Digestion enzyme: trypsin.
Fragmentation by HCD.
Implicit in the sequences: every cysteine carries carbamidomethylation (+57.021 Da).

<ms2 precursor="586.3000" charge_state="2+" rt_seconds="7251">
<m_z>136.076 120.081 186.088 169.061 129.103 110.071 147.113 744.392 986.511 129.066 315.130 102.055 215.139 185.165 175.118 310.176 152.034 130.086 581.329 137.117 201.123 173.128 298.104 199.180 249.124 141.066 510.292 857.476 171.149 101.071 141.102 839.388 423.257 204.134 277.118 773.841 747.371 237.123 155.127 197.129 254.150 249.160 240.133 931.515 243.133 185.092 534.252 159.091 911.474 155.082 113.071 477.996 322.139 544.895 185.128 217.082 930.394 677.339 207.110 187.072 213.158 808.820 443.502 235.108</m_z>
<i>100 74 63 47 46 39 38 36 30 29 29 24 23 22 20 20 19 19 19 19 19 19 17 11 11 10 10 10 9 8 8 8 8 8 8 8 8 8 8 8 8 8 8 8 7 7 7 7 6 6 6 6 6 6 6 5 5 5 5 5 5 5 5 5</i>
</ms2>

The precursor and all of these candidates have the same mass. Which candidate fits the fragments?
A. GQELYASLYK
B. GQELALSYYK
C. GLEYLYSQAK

Candidate A.

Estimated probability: 90%
Fragment ions:
imm. Q 101.071
imm. E 102.055
y1-18 129.103
y1-17 130.086
imm. Y 136.076
y1 147.113
b2-17 169.061
int(SL-28) 173.128
b2 186.088
int(SL) 201.123
int(EL-28) 215.139
int(YA) 235.108
int(EL) 243.133
b3-17 298.104
y2 310.176
b3 315.130
int(YAS) 322.139
y3 423.257
y4 510.292
int(QELY) 534.252
y5 581.329
y6 744.392
y7 857.476
y8 986.511